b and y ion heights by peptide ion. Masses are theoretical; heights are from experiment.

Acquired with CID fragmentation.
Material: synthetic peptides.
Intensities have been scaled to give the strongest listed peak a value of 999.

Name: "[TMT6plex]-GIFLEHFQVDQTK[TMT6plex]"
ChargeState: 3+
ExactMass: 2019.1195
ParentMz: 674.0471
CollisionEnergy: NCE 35
mz: [376.276, 400.276, 463.768, 477.323, 537.303, 547.344, 547.806, 601.332, 605.382, 616.335, 650.866, 660.428, 708.380, 720.409, 772.409, 789.471, 810.933, 819.477, 822.933, 926.530, 947.536, 1073.598, 1094.604]
intensity: [150, 20, 490, 210, 390, 70, 50, 999, 340, 110, 529, 70, 529, 509, 200, 360, 10, 350, 50, 160, 190, 40, 80]
ion: ["y1", "b2", "b6(2+)", "y2", "b7(2+)", "b3", "y7(2+)", "b8(2+)", "y3", "y8(2+)", "b9(2+)", "b4", "b10(2+)", "y4", "b11(2+)", "b5", "y11(2+)", "y5", "b12(2+)", "b6", "y6", "b7", "y7"]

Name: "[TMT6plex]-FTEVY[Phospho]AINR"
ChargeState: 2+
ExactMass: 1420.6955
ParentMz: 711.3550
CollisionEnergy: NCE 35
mz: [289.162, 377.239, 402.246, 473.283, 478.286, 523.239, 607.329, 706.397, 716.313, 815.381, 944.424, 949.427, 1020.464, 1045.471, 1133.548, 1247.591]
intensity: [430, 649, 100, 150, 380, 100, 929, 70, 40, 609, 50, 360, 649, 999, 809, 579]
ion: ["y2", "b1", "y3", "y4", "b2", "y8(2+)", "b3", "b4", "y5", "y6", "y7", "b5", "b6", "y8", "b7", "b8"]

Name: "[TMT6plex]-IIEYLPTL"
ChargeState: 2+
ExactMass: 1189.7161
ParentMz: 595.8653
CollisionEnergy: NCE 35
mz: [233.150, 330.202, 443.286, 585.381, 748.444, 861.528]
intensity: [30, 609, 40, 10, 60, 999]
ion: ["y2", "y3", "y4", "b3", "b4", "b5"]

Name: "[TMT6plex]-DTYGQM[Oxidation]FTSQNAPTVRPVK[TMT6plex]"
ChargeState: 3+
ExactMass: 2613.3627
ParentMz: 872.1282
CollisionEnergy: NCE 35
mz: [713.422, 763.946, 794.388, 837.480, 1025.667]
intensity: [500, 500, 500, 500, 999]
ion: ["y11(2+)", "y12(2+)", "b5", "y13(2+)", "y7"]

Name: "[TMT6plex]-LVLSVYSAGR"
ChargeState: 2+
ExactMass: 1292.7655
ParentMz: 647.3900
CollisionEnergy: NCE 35
mz: [232.140, 303.178, 326.674, 343.254, 390.210, 426.732, 442.323, 476.267, 553.273, 555.407, 642.439, 652.341, 739.373, 741.507, 852.457, 904.570, 951.526, 991.603, 1062.640, 1119.661]
intensity: [20, 30, 10, 739, 70, 100, 609, 160, 190, 460, 20, 50, 599, 470, 799, 270, 999, 150, 40, 160]
ion: ["y2", "y3", "y6(2+)", "b1", "y4", "y8(2+)", "b2", "y9(2+)", "y5", "b3", "b4", "y6", "y7", "b5", "y8", "b6", "y9", "b7", "b8", "b9"]

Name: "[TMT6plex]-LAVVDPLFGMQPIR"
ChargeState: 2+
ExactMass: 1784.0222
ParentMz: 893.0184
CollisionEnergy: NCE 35
mz: [343.254, 385.256, 414.291, 513.360, 612.428, 701.376, 727.455, 848.445, 937.592, 1058.582, 1084.660, 1141.682, 1173.609, 1272.722, 1371.745, 1400.781, 1442.782, 1610.918]
intensity: [60, 10, 100, 130, 80, 20, 679, 20, 20, 999, 20, 10, 90, 120, 50, 30, 80, 10]
ion: ["b1", "y3", "b2", "b3", "b4", "y6", "b5", "y7", "b7", "y9", "b8", "b9", "y10", "b10", "y12", "b11", "y13", "b13"]

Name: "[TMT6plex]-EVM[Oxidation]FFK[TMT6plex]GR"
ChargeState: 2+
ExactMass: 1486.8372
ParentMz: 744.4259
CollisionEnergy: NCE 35
mz: [232.140, 359.213, 442.271, 458.281, 515.789, 565.323, 589.398, 605.317, 628.859, 657.370, 736.467, 752.385, 883.535, 899.453, 1030.571, 1129.639, 1256.711, 1313.733]
intensity: [40, 559, 10, 350, 70, 909, 110, 220, 40, 170, 999, 60, 260, 80, 190, 240, 70, 160]
ion: ["y2", "b1", "y5(2+)", "b2", "y6(2+)", "y7(2+)", "y3", "b3", "b6(2+)", "b7(2+)", "y4", "b4", "y5", "b5", "y6", "y7", "b6", "b7"]